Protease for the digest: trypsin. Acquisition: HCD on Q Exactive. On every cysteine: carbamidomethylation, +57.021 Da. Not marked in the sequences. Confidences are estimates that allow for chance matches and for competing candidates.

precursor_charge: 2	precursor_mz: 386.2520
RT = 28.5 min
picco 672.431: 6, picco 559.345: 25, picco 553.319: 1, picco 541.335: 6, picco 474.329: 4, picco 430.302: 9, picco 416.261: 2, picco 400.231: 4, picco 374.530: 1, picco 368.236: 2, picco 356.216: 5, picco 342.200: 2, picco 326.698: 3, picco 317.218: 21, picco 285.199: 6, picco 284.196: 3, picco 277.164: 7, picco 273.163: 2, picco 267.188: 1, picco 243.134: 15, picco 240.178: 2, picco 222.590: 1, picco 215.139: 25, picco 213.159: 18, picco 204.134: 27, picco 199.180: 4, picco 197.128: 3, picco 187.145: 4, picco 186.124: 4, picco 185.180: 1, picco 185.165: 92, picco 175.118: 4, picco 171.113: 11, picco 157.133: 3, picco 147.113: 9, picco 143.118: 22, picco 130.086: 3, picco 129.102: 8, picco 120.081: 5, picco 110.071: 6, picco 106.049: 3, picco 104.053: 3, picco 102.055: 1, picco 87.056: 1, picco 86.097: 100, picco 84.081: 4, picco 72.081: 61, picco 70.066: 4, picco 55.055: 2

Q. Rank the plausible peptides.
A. VIEIIGK
Probability: 98%

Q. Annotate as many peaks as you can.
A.
86.097  imm. L/I
185.165  a2
72.081  imm. V
204.134  y2
215.139  internal IE-CO
559.345  y5
143.118  internal IG-CO
317.218  y3
213.159  b2
243.134  internal IE
171.113  internal IG
147.113  y1
430.302  y4
129.102  y1-H2O
672.431  y6
541.335  y5-H2O
356.216  internal IEI
186.124  y2-H2O
84.081  imm. K-NH3
284.196  internal IIG
130.086  y1-NH3
342.200  b3
102.055  imm. E

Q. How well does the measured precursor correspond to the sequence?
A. The error is -1.0 ppm, given a calculated m/z of 386.2524.

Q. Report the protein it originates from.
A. Mitochondrial proton/calcium exchanger protein (PSYICH_LOCUS748, A0A9P0CIM1), residues 664 to 670; it is shared, with other genes numbering 10.

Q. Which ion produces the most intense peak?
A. m/z 86.097 is identified as imm. L/I, representing the immonium ion of leucine or isoleucine.

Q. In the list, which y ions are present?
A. y1, y2, y3, y4, y5 and y6.